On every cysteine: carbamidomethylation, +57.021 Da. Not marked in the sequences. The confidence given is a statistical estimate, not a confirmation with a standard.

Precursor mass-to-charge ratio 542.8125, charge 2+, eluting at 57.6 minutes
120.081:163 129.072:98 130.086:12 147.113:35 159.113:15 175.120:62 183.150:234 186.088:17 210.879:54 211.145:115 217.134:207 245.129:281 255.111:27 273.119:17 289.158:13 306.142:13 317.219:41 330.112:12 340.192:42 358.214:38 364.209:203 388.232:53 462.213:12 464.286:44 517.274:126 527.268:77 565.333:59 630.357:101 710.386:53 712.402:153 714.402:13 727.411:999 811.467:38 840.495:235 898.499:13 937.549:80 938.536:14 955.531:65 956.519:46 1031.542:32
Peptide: FPLPIEVNR - almost certain
Monoisotopic mass: 1083.6077 Da
Precursor mass error: +2.5 ppm
Share of listed intensity explained: 75%
Bond coverage: 7 of 8
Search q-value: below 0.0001
Protein match: Ribose-5-phosphate isomerase A (rpiA, Q57DB9)
Location: 132-140
Organism: Brucella abortus
Stretches of unproven order: V7-N8
Assignments: y1 175.120 | y3 388.232 | y4 517.274 | y5 630.357 | y6 727.411 | y6^2 364.209 | y7 840.495 | y8 937.549 | b2 245.129 | b3 358.214 | y6-NH3 710.386 | a2 217.134 | int. PL-CO 183.150 | int. PL 211.145 | F immonium 120.081
Apparently also in the isolation window: GAGSVFTFGIK (2+), giving y1 147.113 | b3 186.088 | b4 273.119 | y3 317.219 | y4 464.286 | y5 565.333 | y6 712.402 | y7 811.467 | y8 898.499 | y9 955.531

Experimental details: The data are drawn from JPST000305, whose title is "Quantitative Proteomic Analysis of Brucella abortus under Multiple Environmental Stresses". Sampled organism(s): Brucella abortus. Recorded for this sample: strain: 104-M; material: cells. The proteins underwent trypsin digestion. The instrument used was Q Exactive.